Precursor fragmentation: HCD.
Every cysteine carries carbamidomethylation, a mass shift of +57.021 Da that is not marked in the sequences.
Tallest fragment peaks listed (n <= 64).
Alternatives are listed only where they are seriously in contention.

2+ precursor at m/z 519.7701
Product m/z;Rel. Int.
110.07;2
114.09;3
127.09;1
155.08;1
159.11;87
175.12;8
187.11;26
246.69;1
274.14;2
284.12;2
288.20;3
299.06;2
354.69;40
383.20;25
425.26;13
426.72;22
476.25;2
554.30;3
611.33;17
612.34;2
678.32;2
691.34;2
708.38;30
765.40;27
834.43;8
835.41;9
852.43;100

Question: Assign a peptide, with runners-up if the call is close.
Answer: SVSGPGEHLR
Estimated confidence: 0.99
Close rivals: none found

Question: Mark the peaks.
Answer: 175.12 y_1; 288.20 y_2; 425.26 y_3; 611.33 y_5; 708.38 y_6; 354.69 y_6^2+; 765.40 y_7; 383.20 y_7^2+; 852.43 y_8; 426.72 y_8^2+; 476.25 y_9^2+; 187.11 b_2; 274.14 b_3; 834.43 y_8-H2O; 835.41 y_8-NH3; 159.11 a_2; 127.09 internal GP-CO; 155.08 internal GP; 284.12 internal PGE; 110.07 immonium H

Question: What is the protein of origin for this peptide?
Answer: Thrombospondin-3 (THBS3, P49746), residues 837 to 846.

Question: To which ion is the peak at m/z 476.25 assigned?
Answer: m/z: 476.25 | Ion: y_9^2+ | Description: the last 9 residues (VSGPGEHLR), charge 2+